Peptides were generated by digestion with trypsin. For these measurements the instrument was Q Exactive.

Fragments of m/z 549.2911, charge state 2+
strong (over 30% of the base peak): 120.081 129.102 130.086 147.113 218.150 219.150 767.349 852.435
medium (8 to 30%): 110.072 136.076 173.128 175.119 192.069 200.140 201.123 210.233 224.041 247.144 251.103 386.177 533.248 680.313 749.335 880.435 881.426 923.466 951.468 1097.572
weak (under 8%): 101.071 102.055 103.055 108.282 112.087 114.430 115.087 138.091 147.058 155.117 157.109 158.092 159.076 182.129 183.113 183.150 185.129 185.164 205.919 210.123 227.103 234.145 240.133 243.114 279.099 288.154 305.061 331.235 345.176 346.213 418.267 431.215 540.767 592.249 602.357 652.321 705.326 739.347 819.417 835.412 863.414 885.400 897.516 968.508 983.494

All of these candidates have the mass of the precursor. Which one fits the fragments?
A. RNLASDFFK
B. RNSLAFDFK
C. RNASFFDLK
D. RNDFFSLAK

Answer: D
Ion matches (b and y): 2 for A, 2 for B, 2 for C and 10 for D.

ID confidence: 0.99
Fragment matches: 147.113: y1, 218.150: y2, 331.235: y3, 418.267: y4, 386.177: b3, 533.248: b4, 680.313: b5, 767.349: b6, 880.435: b7, 951.468: b8, 129.102: y1-H2O, 130.086: y1-NH3, 200.140: y2-H2O, 201.123: y2-NH3, 923.466: y8-H2O, 749.335: b6-H2O, 652.321: a5, 852.435: a7, 1097.572: precursor, 185.129: LA internal, 112.087: imm. R-NH3, 120.081: imm. F